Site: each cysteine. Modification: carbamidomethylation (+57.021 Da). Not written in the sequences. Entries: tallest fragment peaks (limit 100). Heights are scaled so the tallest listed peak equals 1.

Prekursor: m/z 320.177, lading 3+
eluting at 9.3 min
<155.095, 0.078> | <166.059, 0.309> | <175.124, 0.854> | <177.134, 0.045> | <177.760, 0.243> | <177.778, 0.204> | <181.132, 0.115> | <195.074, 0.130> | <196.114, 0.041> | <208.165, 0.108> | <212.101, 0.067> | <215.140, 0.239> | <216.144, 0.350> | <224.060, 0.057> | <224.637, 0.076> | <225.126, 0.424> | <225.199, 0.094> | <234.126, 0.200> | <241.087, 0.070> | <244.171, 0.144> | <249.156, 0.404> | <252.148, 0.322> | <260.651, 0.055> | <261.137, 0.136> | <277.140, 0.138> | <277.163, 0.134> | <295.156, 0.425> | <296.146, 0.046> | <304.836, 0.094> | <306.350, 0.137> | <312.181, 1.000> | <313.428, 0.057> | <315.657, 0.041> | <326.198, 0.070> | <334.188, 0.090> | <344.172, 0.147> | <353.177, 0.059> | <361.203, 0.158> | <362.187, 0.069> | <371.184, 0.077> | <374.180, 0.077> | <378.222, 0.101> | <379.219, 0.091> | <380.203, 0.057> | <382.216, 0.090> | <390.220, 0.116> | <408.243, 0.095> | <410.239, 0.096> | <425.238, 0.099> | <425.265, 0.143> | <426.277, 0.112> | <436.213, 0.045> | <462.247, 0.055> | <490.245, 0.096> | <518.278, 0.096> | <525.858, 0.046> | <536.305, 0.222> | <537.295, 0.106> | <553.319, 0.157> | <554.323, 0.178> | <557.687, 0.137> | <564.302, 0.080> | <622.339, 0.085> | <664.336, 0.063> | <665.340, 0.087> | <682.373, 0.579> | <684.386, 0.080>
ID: YLEQLHR 0.95
Molecular formula: C43H67N13O12 | Bonds covered: 4 of 6 | Stretches of unproven order: Y1-L2, H6-R7
Interpreted peaks:
249.156 → a2
277.163 → y4++
295.156 → y2-NH3
312.181 → y2
408.243 → y3-NH3
425.265 → y3
536.305 → y4-NH3
553.319 → y4
665.340 → y5-NH3
682.373 → y5

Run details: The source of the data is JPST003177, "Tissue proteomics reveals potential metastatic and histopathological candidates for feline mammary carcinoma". The study profiles the tissue proteome of feline mammary carcinoma to find candidate markers of metastasis and of histological grade and type. Tumour tissues from cats with metastatic and non-metastatic carcinoma, of various grades and types, were analysed by shotgun LC-MS/MS, with control tissues for comparison. Most samples were injected several times. The proteins underwent trypsin digestion.